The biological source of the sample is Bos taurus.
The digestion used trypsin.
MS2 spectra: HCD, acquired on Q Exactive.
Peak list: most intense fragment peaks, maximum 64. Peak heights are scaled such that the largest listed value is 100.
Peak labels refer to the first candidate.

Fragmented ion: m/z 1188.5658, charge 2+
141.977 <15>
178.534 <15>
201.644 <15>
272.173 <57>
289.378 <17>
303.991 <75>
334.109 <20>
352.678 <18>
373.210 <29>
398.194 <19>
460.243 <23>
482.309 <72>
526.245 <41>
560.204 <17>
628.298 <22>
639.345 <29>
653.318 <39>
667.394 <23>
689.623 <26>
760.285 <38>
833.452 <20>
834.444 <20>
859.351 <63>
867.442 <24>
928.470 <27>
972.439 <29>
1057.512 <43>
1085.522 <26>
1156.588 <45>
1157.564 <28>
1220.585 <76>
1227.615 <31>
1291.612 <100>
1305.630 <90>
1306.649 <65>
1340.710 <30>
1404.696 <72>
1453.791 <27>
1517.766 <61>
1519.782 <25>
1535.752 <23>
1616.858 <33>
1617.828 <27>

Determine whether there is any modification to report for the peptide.
Yes. The peptide carries the following: oxidation on M2 and oxidation on M14.

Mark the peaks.
272.173 -> y2 +PR, 482.309 -> y4 +PL, 667.394 -> y6 +GQ, 928.470 -> y8 +M[+15.9949]N, 1057.512 -> y9 +E, 1220.585 -> y10 +Y, 1291.612 -> y11 +A, 1404.696 -> y12 +L, 1517.766 -> y13 +L, 1616.858 -> y14 +V, 334.109 -> b3 +AM[+15.9949]D, 560.204 -> b5 +PE, 760.285 -> b7 +AE, 859.351 -> b8 +V, 972.439 -> b9 +L, 1085.522 -> b10 +L, 1227.615 -> y11-CH4SO, 1453.791 -> y13-CH4SO

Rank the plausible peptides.
AM[+15.9949]DPEAEVLLAYEM[+15.9949]NGQPLPR [very strong, 99%]